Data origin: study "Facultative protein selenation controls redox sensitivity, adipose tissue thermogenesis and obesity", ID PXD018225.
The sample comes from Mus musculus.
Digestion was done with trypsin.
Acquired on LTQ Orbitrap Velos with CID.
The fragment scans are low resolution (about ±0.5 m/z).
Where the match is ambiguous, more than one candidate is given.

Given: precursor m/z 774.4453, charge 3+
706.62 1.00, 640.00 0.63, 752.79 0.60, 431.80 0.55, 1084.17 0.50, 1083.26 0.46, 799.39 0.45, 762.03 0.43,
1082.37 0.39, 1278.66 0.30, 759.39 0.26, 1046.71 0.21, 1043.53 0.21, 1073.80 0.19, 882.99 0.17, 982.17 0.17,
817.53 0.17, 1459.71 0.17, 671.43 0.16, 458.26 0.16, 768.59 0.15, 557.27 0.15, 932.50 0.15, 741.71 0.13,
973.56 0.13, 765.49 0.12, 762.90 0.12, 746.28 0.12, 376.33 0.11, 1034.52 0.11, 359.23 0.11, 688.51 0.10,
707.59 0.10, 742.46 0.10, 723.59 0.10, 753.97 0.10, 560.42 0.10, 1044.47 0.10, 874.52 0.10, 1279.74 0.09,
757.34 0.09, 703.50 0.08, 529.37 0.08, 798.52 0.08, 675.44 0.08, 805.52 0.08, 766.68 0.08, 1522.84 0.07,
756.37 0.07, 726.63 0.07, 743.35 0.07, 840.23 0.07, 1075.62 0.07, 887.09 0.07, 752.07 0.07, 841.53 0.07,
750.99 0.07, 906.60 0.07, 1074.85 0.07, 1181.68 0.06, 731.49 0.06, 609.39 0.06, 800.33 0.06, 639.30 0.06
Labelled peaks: {"376.33": "y_1 +K[TMT6plex]", "431.80": "y_3^2+ +K[TMT6plex]E", "1034.52": "y_5 +GD", "1181.68": "y_6 +F", "1278.66": "y_7 +P", "640.00": "y_7^2+", "1522.84": "y_9 +PF", "762.03": "y_9^2+", "882.99": "y_11^2+ +NQ", "932.50": "y_12^2+ +V", "982.17": "y_13^2+ +V", "458.26": "b_2 +[TMT6plex]-EV", "557.27": "b_3 +V", "671.43": "b_4 +N", "799.39": "b_5 +Q", "1043.53": "b_7 +PF", "1459.71": "b_11", "529.37": "a_3", "359.23": "b_1 or y_1-NH3", "768.59": "precursor-H2O^3+", "800.33": "b_5 13C", "1044.47": "b_7 13C", "1279.74": "y_7 13C"}
ID: [TMT6plex]-EVVNQPFPFGDK[TMT6plex]EK[TMT6plex] - 0.99
Modifications: a TMT 6/10/11-plex tag on the N-terminus, a TMT 6/10/11-plex tag on K12 and a TMT 6/10/11-plex tag on K14
Error: +4.5 ppm
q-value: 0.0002
From protein: Inositol 1,4,5-trisphosphate-gated calcium channel ITPR2 (Itpr2, Q9Z329)
Neutral mass: 2320.314 Da